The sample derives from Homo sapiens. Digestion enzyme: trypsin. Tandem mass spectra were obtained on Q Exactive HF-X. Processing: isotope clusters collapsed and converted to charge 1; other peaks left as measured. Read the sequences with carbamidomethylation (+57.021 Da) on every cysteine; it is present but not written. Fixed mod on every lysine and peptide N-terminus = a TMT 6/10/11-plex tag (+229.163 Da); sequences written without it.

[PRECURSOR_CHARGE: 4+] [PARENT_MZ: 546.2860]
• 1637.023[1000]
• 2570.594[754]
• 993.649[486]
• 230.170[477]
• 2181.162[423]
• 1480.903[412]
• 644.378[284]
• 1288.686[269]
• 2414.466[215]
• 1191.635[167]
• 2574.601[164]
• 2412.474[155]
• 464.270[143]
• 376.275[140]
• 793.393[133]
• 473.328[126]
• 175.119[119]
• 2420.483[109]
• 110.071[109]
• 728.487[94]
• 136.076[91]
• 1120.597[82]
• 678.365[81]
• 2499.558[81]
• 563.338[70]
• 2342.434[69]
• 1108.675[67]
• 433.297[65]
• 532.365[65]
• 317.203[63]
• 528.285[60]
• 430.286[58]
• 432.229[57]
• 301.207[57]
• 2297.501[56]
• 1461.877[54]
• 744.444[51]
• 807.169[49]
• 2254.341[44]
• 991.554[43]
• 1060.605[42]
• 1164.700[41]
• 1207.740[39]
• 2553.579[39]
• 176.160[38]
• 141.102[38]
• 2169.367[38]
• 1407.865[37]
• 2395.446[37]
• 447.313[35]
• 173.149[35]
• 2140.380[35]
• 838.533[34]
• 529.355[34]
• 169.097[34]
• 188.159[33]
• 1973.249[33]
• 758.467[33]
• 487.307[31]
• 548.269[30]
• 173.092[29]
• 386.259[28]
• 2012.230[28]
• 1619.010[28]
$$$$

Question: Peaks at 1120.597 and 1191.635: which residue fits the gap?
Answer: A gap of 71.038 fits alanine (A), residue mass 71.037.

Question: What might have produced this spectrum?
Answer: AYVDDTPAEQMKAER (prob. 99%)

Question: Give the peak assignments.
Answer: 136.076: Imm-Y | 175.119: y1+ | 230.170: intact tag | 301.207: b1+ | 464.270: b2+ | 563.338: b3+ | 678.365: b4+ | 793.393: b5+ | 991.554: y6+ | 1120.597: y7+ | 1191.635: y8+ | 1288.686: y9+